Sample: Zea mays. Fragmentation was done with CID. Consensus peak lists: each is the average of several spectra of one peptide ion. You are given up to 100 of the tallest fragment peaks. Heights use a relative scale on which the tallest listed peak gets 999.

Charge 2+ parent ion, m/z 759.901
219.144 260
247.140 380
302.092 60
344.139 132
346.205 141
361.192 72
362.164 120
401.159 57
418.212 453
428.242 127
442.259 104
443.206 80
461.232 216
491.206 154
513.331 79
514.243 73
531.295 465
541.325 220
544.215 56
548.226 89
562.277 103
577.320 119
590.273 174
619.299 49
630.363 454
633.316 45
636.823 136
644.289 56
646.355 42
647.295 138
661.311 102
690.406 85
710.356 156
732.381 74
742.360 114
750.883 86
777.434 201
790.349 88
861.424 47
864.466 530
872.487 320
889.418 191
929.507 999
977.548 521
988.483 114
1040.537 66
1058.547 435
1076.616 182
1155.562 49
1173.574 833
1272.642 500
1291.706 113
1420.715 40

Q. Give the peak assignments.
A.
361.192,y2
418.212,y3
531.295,y4
630.363,y5
872.487,y7
929.507,y8
1058.547,y9
1173.574,y10
1272.642,y11
636.823,y11^2
710.356,y12^2
247.140,b2
346.205,b3
461.232,b4
590.273,b5
647.295,b6
889.418,b8
988.483,b9
1040.537,y9-H2O
1155.562,y10-H2O
742.360,b7-H2O
219.144,a2
562.277,a5
619.299,a6
861.424,a8
750.883,prec-H2O^2
302.092,int DEG
344.139,int VDE
362.164,int FVD
401.159,int VDEG
491.206,int FVDE

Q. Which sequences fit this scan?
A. VFVDEGLEVLGWR
Match confidence: confident, 99%
Lower-ranked matches: none in contention